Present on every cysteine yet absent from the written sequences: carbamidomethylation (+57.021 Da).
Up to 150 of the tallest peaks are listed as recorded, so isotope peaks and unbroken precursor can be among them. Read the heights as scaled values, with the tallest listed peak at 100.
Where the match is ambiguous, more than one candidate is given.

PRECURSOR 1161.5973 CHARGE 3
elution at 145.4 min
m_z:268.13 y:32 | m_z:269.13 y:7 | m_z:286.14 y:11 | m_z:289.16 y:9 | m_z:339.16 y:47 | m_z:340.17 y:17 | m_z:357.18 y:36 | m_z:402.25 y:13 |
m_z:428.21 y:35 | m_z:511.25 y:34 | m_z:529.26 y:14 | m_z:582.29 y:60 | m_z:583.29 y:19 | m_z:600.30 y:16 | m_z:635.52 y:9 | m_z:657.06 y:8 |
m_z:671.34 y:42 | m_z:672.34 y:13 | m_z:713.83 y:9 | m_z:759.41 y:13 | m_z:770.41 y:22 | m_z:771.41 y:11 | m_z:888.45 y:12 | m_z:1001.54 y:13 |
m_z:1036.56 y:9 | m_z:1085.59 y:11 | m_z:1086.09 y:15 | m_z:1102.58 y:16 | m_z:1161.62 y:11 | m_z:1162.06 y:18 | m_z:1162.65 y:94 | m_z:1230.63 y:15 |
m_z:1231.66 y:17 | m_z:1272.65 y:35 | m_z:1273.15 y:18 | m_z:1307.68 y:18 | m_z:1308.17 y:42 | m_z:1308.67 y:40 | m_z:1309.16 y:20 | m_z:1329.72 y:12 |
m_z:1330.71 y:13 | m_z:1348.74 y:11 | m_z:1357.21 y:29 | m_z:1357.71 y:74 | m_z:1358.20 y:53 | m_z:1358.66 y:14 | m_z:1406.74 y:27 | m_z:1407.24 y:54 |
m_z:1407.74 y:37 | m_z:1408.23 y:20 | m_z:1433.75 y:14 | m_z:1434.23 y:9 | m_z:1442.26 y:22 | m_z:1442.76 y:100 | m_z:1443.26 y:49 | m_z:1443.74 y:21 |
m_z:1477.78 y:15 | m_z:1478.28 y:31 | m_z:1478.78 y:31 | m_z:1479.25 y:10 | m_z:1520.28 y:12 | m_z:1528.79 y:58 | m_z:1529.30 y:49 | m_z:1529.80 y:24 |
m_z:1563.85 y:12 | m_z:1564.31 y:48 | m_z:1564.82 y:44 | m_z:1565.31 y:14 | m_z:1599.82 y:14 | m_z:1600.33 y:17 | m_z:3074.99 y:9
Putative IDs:
- [+42.0106]-AATAATAAVVAEEDTELRDLLVQTLENSGVLNR (prob. 99%)
Elemental formula: C147H248N42O55
Mass error: -5.7 ppm
Intensity explained: 53%
Bonds covered: 17 of 32
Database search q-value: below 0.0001
Taxon: Cricetulus griseus
Precursor neutral mass: 3481.770 Da
Stretches of unproven order: A1-T3, A11-D14, T15-L21, N27-V30, N32-R33
Annotated peaks: y2 (289.16), y3 (402.25), y7 (759.41), y8 (888.45), y9 (1001.54), y10 (1102.58), y11 (1230.63), y12 (1329.72), y19²⁺ (1085.59), y23²⁺ (1307.68), y24²⁺ (1357.21), y25²⁺ (1406.74), y26²⁺ (1442.26), y27²⁺ (1477.78), b3 (286.14), b4 (357.18), b5 (428.21), b6 (529.26), b7 (600.30), b8 (671.34), b9 (770.41), y26-NH3²⁺ (1433.75), b3-H2O (268.13), b4-H2O (339.16), b6-H2O (511.25), b7-H2O (582.29), b3-H2O+i (269.13), b4-H2O+i (340.17), b7-H2O+i (583.29), b8+i (672.34), b9+i (771.41), y19²⁺+i (1086.09), y24²⁺+i (1357.71), y24²⁺+2i (1358.20), y25²⁺+i (1407.24), y25²⁺+2i (1407.74), y25²⁺+3i (1408.23), y27²⁺+i (1478.28), y27²⁺+2i (1478.78)

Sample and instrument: organism=Cricetulus griseus. Conditions of this sample: strain: CHO-K1 (monoclonal antibody producing); material: cells; medium: SFM-II; treatment: temperature shift to 31 °C. Digestion protease: trypsin. Acquisition: HCD on Orbitrap Eclipse.